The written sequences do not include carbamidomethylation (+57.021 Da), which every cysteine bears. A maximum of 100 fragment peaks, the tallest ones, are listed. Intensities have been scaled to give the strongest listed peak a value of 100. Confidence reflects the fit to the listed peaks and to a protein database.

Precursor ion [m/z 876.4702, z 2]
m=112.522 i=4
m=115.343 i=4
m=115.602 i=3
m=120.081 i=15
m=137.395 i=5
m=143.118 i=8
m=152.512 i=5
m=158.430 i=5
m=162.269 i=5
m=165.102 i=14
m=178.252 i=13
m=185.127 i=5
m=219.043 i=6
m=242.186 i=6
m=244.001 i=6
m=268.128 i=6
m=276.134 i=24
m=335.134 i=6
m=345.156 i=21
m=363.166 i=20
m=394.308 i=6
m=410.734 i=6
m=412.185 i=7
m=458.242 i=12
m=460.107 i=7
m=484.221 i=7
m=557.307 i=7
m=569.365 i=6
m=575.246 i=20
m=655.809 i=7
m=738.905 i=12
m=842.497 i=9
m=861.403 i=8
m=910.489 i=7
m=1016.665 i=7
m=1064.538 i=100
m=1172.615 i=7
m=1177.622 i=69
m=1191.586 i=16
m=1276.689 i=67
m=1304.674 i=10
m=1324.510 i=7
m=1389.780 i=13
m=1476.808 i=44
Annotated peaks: 1064.54 is y(9), 1177.62 is y(10) +I, 1276.69 is y(11) +V, 1389.78 is y(12) +I, 1476.81 is y(13) +S, 738.91 is y(13)(2+), 276.13 is b(2) +FQ, 363.17 is b(3) +S, 345.16 is b(3)-H2O, 458.24 is b(4)-H2O, 557.31 is b(5)-H2O, 185.13 is int. AL, 120.08 is immonium F
Leading candidate: FQSIVIGCALEDQK[+8.0142]K[+8.0142] 0.90
Precursor mass error: -0.0 ppm | Protein's organism: Homo sapiens | Precursor neutral mass: 1750.926 Da | Residues the ladder does not order: F1-Q2, G7-K15

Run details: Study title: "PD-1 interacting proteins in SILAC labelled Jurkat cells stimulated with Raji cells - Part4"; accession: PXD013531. Origin (species): Homo sapiens. Sample details: strain: Jurkat T cells with heavy-labelled Raji B cells; material: PD-1-OST affinity-purified complexes from cell lysate; extract: Strep-Tactin affinity purification. Digest: trypsin. The instrument was Orbitrap Fusion Lumos. Fragments with a clear isotope pattern were recalculated as singly charged ions.